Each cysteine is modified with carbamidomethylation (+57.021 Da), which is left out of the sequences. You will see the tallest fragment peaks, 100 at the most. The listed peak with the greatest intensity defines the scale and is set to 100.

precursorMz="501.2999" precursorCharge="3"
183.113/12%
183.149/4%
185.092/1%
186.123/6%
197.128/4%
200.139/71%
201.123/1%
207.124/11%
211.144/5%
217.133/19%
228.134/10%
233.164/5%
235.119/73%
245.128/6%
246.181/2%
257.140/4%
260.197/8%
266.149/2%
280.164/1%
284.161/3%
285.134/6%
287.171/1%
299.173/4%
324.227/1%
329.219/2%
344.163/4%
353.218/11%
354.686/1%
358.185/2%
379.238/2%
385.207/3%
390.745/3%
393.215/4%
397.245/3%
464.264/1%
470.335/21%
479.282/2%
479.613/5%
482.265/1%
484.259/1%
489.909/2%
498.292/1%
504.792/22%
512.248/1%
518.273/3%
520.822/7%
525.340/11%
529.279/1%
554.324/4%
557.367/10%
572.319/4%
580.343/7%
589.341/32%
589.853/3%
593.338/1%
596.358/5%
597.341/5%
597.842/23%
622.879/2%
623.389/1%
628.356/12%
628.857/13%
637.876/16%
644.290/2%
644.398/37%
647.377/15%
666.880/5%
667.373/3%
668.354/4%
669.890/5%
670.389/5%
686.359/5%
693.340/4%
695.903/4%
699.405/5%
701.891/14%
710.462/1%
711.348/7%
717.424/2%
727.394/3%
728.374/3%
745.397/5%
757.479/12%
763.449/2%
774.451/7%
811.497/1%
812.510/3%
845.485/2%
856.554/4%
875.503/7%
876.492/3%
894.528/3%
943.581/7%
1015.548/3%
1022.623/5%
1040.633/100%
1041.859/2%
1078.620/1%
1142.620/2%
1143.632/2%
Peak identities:
- internal IS-H2O, 183.113
- internal IP-CO, 183.149
- internal PS, 185.092
- a2, 200.139
- internal IS, 201.123
- internal PH-CO, 207.124
- internal IP, 211.144
- b2, 228.134
- internal PH, 235.119
- y2, 260.197
- internal PSV-H2O, 266.149
- internal PSV, 284.161
- internal PLL, 324.227
- internal ISSP, 385.207
- internal PSVI, 397.245
- y4, 470.335
- internal PHPSV, 518.273
- y10++, 520.822
- y5, 557.367
- y11-H2O++, 580.343
- y12++, 637.876
- y6, 644.398
- b7-H2O, 727.394
- b7-NH3, 728.374
- b7, 745.397
- y7, 757.479
- y8, 856.554
- y9, 943.581
- y10-H2O, 1022.623
- y10, 1040.633
Possible peptides: {"NIPHPSVISSPLLK": "99%"}
Theoretical neutral mass: 1500.8664 Da
Matched intensity: 56%
Protein match: Bromodomain-containing protein 2 (BRD2, P25440)
Position in protein: 239-252
Species: Homo sapiens

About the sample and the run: Organism of origin: Homo sapiens. The sample: run type: fraction series; material: cell lysate tryptic digest; method: 2D SCX-RP UHPLC-MS/MS, long gradients; fraction: SCX 500 mM salt step. Peptide fragmentation: HCD.